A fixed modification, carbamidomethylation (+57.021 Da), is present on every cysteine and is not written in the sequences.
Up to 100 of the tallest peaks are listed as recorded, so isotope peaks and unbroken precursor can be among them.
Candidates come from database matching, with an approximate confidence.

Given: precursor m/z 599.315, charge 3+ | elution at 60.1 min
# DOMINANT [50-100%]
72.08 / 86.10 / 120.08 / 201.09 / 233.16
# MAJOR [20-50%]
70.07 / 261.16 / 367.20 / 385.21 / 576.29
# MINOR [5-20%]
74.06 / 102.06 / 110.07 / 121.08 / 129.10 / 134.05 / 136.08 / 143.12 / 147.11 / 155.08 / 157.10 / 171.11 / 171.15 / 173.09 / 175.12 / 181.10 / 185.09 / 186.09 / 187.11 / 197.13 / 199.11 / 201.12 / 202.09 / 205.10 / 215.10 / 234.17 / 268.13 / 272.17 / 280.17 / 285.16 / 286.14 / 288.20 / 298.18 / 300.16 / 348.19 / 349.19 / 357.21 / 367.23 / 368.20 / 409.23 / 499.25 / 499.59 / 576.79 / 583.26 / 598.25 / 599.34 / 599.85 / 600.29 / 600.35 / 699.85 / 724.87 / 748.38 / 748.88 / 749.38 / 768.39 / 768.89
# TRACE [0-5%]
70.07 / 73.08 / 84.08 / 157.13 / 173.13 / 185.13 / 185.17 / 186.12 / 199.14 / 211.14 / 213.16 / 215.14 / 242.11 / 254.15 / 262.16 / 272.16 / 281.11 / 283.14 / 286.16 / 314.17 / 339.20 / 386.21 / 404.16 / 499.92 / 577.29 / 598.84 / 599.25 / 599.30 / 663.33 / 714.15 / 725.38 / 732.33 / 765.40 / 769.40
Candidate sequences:
1) FISPTVPSTTGAEVHPR (prob. 0.99)
Modifications: none
Molecular formula: C80H126N22O25
Share of listed intensity explained: 69%
Organism: Cryptococcus neoformans
Measured neutral mass: 1794.923 Da
Assignments: immonium P 70.07, immonium V 72.08, immonium V 13C 73.08, immonium T 74.06, immonium L/I 86.10, immonium E 102.06, immonium H 110.07, immonium F 120.08, immonium F 13C 121.08, internal SP-CO 157.10, internal PT-CO 171.11, internal AE-CO 173.09, internal IS-CO 173.13, y1+ 175.12, internal PT-H2O 181.10, internal SP 185.09, internal VP 197.13, internal PT 199.11, internal AE 201.09, internal IS 201.12, internal AE 13C 202.09, a2+ 233.16, a2+ 13C 234.17, b2+ 261.16, b2+ 13C 262.16, internal SPT-H2O 268.13, y2+ 272.17, internal ISP-H2O 280.17, internal SPT 286.14, internal ISP 298.18, internal AEV 300.16, b3+ 348.19, internal SPTV 385.21, internal SPTV 13C 386.21, y3+ 409.23, y11++ 576.29, y11++ 13C 576.79, y11++ 13C2 577.29, y14++ 724.87, y14++ 13C 725.38, y7-NH3+ 748.38, y7-NH3+ 13C 749.38, y7+ 765.40, y15++ 768.39, y15++ 13C 768.89, y15++ 13C2 769.40

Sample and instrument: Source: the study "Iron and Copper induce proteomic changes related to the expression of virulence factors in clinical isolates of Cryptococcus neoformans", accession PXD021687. The sample originates from Cryptococcus neoformans VNI. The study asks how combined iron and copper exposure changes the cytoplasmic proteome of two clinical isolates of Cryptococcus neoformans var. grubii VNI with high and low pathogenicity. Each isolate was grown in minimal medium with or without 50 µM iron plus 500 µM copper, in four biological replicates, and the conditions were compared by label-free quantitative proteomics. Experimental condition: strain: clinical isolate 2807 (VNI); material: cytoplasmic protein extract of yeast cells; medium: minimal medium. Proteins were cut into peptides with trypsin. Note that the instrument was Q Exactive HF.